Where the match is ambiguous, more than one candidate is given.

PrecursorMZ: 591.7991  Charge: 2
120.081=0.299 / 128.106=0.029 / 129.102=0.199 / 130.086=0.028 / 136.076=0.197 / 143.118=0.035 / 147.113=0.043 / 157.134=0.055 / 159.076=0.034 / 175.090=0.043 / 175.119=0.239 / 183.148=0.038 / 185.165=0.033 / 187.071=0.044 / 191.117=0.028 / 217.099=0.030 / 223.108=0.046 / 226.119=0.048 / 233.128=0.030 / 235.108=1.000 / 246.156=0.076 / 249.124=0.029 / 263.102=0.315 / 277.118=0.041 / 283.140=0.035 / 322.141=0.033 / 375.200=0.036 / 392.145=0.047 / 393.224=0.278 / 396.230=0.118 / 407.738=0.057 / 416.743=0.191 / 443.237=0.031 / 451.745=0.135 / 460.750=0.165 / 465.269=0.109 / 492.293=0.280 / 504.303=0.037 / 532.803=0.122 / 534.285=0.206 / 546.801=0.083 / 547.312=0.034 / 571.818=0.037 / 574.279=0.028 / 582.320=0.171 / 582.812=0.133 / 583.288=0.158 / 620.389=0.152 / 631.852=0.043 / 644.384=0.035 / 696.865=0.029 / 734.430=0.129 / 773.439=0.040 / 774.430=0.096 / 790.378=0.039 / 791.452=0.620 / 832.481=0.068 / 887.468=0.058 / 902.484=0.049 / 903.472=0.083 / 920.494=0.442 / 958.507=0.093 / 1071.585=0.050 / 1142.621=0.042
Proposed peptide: DFEGNKVFAR [0.99]
Monoisotopic mass: 1181.5829 Da
Precursor neutral mass: 1181.584 Da
Annotation: {"y1": 175.119, "y2": 246.156, "y3": 393.224, "y4": 492.293, "y5": 620.389, "y6": 734.430, "y7": 791.452, "y7^2": 396.230, "y8": 920.494, "y8^2": 460.750, "y9^2": 534.285, "b2": 263.102, "b3": 392.145, "b7": 790.378, "y7-NH3": 774.430, "y8-H2O": 902.484, "y8-NH3": 903.472, "y8-H2O^2": 451.745, "a2": 235.108, "p-NH3^2": 583.288, "internal EG-CO": 159.076, "internal EG": 187.071, "internal FE-CO": 249.124, "internal FE": 277.118, "immonium F": 120.081}

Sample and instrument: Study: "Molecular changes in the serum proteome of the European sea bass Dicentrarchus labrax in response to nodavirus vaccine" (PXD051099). The specimen is from Dicentrarchus labrax. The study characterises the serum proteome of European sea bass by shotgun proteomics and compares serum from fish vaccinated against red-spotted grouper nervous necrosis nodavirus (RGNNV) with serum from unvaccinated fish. Protease for the digest: trypsin. Data were collected on Orbitrap Exploris 480.